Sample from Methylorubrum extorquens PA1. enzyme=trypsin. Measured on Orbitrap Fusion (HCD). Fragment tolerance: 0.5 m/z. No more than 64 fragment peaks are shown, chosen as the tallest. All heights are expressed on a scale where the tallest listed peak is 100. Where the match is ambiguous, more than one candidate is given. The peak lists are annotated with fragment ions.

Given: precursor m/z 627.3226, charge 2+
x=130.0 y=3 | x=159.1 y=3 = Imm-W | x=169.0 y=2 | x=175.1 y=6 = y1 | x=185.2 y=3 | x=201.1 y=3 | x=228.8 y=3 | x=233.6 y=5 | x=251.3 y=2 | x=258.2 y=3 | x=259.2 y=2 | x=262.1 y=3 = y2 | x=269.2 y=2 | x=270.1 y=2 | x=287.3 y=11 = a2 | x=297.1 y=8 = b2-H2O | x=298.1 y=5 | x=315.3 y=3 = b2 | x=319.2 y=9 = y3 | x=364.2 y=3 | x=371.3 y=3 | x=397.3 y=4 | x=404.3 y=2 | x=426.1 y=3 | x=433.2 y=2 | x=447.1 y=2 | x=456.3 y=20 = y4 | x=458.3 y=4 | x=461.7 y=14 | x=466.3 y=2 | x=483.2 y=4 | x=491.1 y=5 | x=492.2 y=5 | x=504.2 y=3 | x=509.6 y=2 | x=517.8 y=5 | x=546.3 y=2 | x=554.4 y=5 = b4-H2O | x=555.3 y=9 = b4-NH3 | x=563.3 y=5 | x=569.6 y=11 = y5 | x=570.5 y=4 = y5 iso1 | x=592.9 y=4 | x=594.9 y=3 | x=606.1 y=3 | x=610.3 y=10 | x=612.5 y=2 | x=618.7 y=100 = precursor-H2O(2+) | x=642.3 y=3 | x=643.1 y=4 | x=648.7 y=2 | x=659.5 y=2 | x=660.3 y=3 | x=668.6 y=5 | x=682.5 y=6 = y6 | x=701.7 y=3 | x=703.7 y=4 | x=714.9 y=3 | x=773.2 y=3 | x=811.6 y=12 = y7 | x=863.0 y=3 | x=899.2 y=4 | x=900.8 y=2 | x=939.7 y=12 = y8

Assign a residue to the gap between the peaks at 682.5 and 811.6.
Peak-to-peak difference 129.1; matches glutamate (E), residue mass 129.0.

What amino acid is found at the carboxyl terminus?
Arginine, symbol R.

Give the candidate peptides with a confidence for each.
QWQELLHGSR, 0.99

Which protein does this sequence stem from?
Acetolactate synthase (ilvI, A0A2N9AI85), residues 490 to 499 (other genes whose proteins hold it: 2).

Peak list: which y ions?
y1, y2, y3, y4, y5, y6, y7 and y8.

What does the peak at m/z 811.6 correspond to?
It is y7 at m/z 811.6: the last 7 residues (ELLHGSR), charge 1+.